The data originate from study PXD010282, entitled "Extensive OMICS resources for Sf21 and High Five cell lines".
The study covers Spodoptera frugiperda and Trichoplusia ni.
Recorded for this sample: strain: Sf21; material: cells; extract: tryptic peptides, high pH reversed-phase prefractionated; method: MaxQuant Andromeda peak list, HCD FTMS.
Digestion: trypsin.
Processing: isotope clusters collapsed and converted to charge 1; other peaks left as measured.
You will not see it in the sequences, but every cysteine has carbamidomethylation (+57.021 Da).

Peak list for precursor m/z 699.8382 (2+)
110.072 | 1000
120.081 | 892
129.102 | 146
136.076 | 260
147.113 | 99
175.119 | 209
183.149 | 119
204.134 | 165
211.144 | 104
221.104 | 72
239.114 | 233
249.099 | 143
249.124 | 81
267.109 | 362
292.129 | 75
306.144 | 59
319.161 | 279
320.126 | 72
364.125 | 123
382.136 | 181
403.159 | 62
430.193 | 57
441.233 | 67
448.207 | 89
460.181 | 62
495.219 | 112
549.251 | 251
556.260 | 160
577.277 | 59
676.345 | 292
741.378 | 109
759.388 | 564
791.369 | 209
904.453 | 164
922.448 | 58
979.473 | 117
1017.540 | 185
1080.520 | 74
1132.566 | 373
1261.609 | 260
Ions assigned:
y1 +R	175.12
y4 +LCE	577.28
y5 +V	676.35
y6 +D	791.37
y7 +I	904.45
y8 +L	1017.54
y9 +D	1132.57
y10 +E	1261.61
b2 +HE	267.11
b3 +D	382.14
b4 +L	495.22
b2-H2O	249.10
b3-H2O	364.13
a2	239.11
imm(H)	110.07
Putative peptide: HEDLIDVLCER (prob. 99%)
Monoisotopic mass: 1397.6609 Da
Precursor error: +0.7 ppm
Taxon: Spodoptera frugiperda